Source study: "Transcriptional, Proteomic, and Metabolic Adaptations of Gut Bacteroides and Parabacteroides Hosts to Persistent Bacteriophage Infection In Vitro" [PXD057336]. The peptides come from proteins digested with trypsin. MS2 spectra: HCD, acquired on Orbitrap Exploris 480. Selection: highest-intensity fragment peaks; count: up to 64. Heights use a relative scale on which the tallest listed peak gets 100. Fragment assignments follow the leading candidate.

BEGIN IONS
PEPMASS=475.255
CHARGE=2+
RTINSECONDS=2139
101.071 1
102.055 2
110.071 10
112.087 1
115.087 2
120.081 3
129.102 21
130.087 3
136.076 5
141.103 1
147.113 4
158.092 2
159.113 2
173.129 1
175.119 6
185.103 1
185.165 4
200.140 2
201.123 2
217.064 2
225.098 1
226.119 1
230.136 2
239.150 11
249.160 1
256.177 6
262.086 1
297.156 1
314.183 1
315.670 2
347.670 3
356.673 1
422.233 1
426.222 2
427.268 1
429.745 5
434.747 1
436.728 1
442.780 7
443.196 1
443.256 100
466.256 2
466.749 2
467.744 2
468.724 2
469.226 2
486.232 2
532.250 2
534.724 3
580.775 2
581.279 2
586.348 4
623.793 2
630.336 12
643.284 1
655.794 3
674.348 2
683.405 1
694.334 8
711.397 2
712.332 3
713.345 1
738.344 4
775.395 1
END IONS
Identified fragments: 443.26 = p-CH4SO++, 630.34 = y6-CH4SO+, 239.15 = b2-NH3+, 694.33 = y6+, 175.12 = y1+, 256.18 = b2+, 347.67 = y6++, 120.08 = F immonium, 158.09 = y1-NH3+, 711.40 = b7-CH4SO+, 315.67 = y6-CH4SO++, 112.09 = R-NH3 immonium, 775.40 = b7+
Best match: VRPGM(ox)FAR (prob. 0.75); other (prob. 0.25)